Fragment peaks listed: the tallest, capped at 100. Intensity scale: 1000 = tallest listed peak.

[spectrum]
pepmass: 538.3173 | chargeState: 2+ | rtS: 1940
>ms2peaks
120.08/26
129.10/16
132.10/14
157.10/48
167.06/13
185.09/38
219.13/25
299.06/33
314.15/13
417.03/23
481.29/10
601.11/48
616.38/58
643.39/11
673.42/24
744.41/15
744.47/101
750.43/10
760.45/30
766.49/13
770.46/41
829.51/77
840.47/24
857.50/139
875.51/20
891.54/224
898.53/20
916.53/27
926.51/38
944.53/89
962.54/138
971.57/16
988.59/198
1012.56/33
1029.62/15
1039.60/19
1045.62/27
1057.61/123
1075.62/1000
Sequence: SPFKRQLSL (0.99)
Molecular formula: C49H82N14O13
Monoisotopic mass: 1074.6186 Da
Matched intensity: 74%
Cleavages seen: 7 of 8
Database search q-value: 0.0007
Precursor neutral mass: 1074.620 Da
Peak identities: {"132.10": "y1", "219.13": "y2", "616.38": "y5", "744.47": "y6", "891.54": "y7", "988.59": "y8", "185.09": "b2", "744.41": "b6", "857.50": "b7", "944.53": "b8", "971.57": "y8-NH3", "314.15": "b3-H2O", "840.47": "b7-NH3", "926.51": "b8-H2O", "157.10": "a2", "916.53": "a8", "1075.62": "p", "770.46": "internal-PFKRQL"}

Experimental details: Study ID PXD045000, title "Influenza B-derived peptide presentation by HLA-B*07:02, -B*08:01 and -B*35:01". Material from Homo sapiens was analysed. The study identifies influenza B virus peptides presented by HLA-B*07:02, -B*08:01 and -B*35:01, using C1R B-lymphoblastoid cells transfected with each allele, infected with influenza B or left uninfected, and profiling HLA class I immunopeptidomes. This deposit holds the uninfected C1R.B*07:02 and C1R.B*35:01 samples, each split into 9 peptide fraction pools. The sample: strain: C1R.B*07:02; material: B-lymphoblastoid cells; genotype: transfected with HLA-B*07:02; treatment: uninfected; extract: HLA class I peptides immunopurified with W6/32 antibody; fraction: pool 7. No protease digestion was performed before the peptides were measured. Instrument for these spectra: Q Exactive.